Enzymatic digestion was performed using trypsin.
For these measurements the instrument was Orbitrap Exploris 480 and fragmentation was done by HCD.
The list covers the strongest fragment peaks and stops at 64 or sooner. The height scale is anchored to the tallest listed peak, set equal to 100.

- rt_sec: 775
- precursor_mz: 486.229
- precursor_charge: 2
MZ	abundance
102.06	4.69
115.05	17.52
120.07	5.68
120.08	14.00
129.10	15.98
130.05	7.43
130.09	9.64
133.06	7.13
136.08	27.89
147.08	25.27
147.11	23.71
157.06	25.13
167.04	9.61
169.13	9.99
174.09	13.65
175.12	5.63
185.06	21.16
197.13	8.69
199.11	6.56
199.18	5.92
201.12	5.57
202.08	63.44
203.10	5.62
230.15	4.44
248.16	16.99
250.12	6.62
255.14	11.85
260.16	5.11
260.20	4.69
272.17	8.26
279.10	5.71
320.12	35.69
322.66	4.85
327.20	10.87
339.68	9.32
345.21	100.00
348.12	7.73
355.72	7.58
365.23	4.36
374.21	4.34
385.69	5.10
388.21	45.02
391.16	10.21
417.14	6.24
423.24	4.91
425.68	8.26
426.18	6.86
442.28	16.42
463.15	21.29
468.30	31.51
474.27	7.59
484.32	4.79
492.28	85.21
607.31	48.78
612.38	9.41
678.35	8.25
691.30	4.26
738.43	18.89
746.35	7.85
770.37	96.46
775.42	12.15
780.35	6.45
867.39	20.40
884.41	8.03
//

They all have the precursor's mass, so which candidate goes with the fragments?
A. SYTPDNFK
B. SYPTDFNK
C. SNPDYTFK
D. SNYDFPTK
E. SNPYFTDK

D
Matches among the b and y ions: 2 for A, 2 for B, 5 for C, 9 for D and 5 for E.

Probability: 99%
Peak identities:
y3+: 345.21
y6+: 770.37
y4+: 492.28
b2+: 202.08
y5+: 607.31
Imm-Y: 136.08
y1+: 147.11
b4-NH3+: 463.15
b2-NH3+: 185.06
y7-NH3+: 867.39
y2+: 248.16
y1-H2O+: 129.10
Imm-F: 120.08
a2+: 174.09
y3-H2O+: 327.20
y1-NH3+: 130.09
y7+: 884.41
b3-NH3+: 348.12
y4-H2O+: 474.27
internal PT: 199.11
internal YD: 279.10
y6++: 385.69
y2-H2O+: 230.15